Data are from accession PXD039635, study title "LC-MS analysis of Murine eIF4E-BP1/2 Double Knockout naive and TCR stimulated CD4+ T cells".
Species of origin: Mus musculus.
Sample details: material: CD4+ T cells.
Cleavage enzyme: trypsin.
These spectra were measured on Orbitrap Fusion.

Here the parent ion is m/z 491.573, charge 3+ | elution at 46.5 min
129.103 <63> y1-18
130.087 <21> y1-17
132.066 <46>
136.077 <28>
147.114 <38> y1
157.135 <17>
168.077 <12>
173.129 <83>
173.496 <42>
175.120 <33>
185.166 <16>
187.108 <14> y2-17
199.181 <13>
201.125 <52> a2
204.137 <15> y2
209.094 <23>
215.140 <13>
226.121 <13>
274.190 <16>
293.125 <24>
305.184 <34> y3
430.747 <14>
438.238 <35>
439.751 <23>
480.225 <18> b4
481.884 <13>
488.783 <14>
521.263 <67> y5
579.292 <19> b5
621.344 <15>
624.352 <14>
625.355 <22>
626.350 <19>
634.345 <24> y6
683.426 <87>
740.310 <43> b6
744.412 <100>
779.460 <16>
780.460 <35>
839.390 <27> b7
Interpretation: DLNHVC(+58.01)VISETGK (prob. 99%)
Modifications: carboxymethylation on C6
Calculated monoisotopic mass: 1471.6977 Da
Explained intensity: 36%
Cleavages seen: 8 of 12
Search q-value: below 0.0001
Observed mass: 1471.697 Da
Order taken from the database: D1-H4, S9-E10